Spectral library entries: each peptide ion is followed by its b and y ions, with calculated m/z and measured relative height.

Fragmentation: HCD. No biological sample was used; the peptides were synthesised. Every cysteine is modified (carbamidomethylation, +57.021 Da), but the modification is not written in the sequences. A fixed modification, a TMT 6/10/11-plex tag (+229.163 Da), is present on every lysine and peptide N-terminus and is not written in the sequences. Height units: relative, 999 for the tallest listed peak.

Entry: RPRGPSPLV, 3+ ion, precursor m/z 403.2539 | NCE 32
118.086; 658 y1 | 193.639; 73 b1^2 | 231.170; 49 y2
320.216; 97 b3^2 | 328.223; 97 y3 | 348.727; 122 b4^2
386.271; 49 b1 | 415.255; 49 y4 | 440.769; 901 b6^2
489.296; 438 b7^2 | 545.838; 999 b8^2

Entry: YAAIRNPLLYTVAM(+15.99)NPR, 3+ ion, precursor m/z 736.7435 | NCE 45
175.119; 450 y1 | 272.172; 519 y2 | 386.215; 190 y3
393.234; 340 b1 | 402.750; 370 b5^2 | 459.772; 230 b6^2
464.271; 480 b2 | 508.298; 140 b7^2 | 535.308; 999 b3
564.840; 380 b8^2 | 621.382; 480 b9^2 | 648.392; 460 b4
702.914; 310 b10^2 | 753.438; 280 b11^2 | 802.972; 80 b12^2
804.493; 60 b5 | 838.490; 90 b13^2 | 918.536; 50 b6
967.467; 10 y8 | 1017.556; 140 b16^2 | 1128.673; 60 b8
1241.757; 60 b9 | 1404.820; 20 b10

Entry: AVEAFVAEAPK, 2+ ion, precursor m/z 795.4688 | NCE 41
301.207; 779 b1 | 376.276; 320 y1 | 400.276; 370 b2
473.328; 999 y2 | 529.318; 599 b3 | 544.366; 230 y3
600.355; 500 b4 | 673.408; 60 y4 | 744.445; 100 y5
747.424; 330 b5 | 843.514; 30 y6 | 846.492; 120 b6
917.529; 70 b7 | 990.582; 10 y7 | 1046.572; 40 b8
1117.609; 10 b9

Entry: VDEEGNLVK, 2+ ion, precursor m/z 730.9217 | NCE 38
329.239; 380 b1 | 376.276; 999 y1 | 444.266; 769 b2
475.344; 340 y2 | 573.308; 260 b3 | 588.428; 170 y3
702.351; 230 b4 | 702.471; 70 y4 | 759.372; 90 b5
759.493; 240 y5 | 873.415; 410 b6 | 888.535; 120 y6
986.499; 320 b7 | 1017.578; 180 y7 | 1085.568; 220 b8
1132.605; 200 y8

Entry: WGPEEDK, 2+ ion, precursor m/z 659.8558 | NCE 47
376.276; 999 y1 | 416.250; 430 b1 | 473.271; 220 b2
491.303; 210 y2 | 620.345; 130 y3 | 699.366; 60 b4
749.388; 50 y4 | 828.409; 20 b5 | 846.441; 120 y5
903.462; 140 y6 | 943.436; 50 b6

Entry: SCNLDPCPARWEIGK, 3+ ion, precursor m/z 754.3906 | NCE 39
317.202; 90 b1 | 376.276; 130 y1 | 433.297; 150 y2
477.233; 60 b2 | 546.381; 120 y3 | 591.276; 140 b3
593.351; 70 y8^2 | 673.366; 30 y9^2 | 675.424; 80 y4
704.360; 70 b4 | 721.892; 999 y10^2 | 819.387; 659 b5
861.503; 80 y5 | 1076.470; 20 b7 | 1185.694; 20 y8
1442.778; 10 y10

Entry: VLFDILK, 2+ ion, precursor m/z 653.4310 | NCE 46
329.239; 999 b1 | 376.276; 609 y1 | 442.323; 450 b2
489.360; 330 y2 | 589.391; 130 b3 | 602.444; 230 y3
704.418; 959 b4 | 717.471; 110 y4 | 817.502; 100 b5
864.539; 80 y5 | 930.586; 30 b6 | 977.623; 60 y6

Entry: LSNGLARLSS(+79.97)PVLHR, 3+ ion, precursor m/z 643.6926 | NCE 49
175.119; 999 y1 | 312.178; 140 y2 | 343.254; 340 b1
425.262; 90 y3 | 430.286; 160 b2 | 471.290; 150 b7^2
524.330; 40 y4 | 544.329; 130 b3 | 571.348; 50 b9^2
601.351; 420 b4 | 621.383; 200 y5 | 714.435; 170 b5
785.472; 80 b6

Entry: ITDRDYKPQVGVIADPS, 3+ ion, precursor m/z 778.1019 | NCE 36
203.103; 999 y2 | 318.130; 134 y3 | 343.254; 77 b1
358.219; 19 b4^2 | 415.732; 77 b5^2 | 444.302; 19 b2
559.329; 154 b3 | 675.893; 154 b7^2 | 715.430; 38 b4
788.448; 173 b9^2 | 830.457; 77 b5 | 837.983; 134 b10^2
866.493; 461 b11^2 | 916.028; 423 b12^2 | 972.570; 134 b13^2
1008.088; 58 b14^2 | 1065.602; 365 b15^2